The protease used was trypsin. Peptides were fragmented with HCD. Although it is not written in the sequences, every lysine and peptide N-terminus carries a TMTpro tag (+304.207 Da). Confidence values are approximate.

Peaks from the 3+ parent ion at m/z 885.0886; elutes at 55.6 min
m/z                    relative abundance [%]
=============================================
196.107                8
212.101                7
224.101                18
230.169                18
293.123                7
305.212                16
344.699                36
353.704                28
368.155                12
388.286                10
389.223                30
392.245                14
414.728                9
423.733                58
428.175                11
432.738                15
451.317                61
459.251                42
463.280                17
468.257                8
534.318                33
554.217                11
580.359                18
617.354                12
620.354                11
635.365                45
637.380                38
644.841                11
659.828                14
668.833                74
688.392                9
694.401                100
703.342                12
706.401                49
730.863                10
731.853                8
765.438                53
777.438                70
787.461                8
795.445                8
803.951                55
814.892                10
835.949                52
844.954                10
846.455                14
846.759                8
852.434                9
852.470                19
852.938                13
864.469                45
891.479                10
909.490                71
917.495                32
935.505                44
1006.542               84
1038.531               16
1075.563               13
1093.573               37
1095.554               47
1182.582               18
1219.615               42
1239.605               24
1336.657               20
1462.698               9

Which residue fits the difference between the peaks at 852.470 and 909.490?
Subtraction gives 57.020, which matches the residue mass of glycine (G) (57.021).

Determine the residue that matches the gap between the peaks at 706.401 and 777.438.
Delta = 71.037; match: alanine (A) (residue mass 71.037).

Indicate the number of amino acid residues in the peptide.
The peptide has 24 residues.

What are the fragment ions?
451.317	y_1 +K
580.359	y_2 +E
637.380	y_3 +G
694.401	y_4 +G
765.438	y_5 +A
852.470	y_6 +S
909.490	y_7 +G
1038.531	y_8 +E
1095.554	y_9 +G
1182.582	y_10 +S
1239.605	y_11 +G
1336.657	y_12 +P
668.833	y_12++
392.245	b_1 +S
463.280	b_2 +A
534.318	b_3 +A
635.365	b_4 +T
706.401	b_5 +A
777.438	b_6 +A
864.469	b_7 +S
935.505	b_8 +A
1006.542	b_9 +A
1093.573	b_10 +S
620.354	y_3-NH3
891.479	y_7-H2O
659.828	y_12-H2O++
703.342	y_13-H3PO4++
1462.698	y_14-H3PO4
731.853	y_14-H3PO4++
617.354	b_4-H2O
688.392	b_5-H2O
846.455	b_7-H2O
917.495	b_8-H2O
1075.563	b_10-H2O
1219.615	b_12-H3PO4
852.434	prec-H3PO4+++
428.175	internal-PGSGE
305.212	whole tag

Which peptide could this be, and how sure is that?
SAATAASAASGS[Phospho]PGSGEGSAGGEK
Conf.: very strong, 99%

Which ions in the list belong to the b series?
b1, b2, b3, b4, b5, b6, b7, b8, b9 and b10.

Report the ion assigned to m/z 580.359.
m/z 580.359 is identified as y_2, representing the last 2 residues (EK), charge 1+.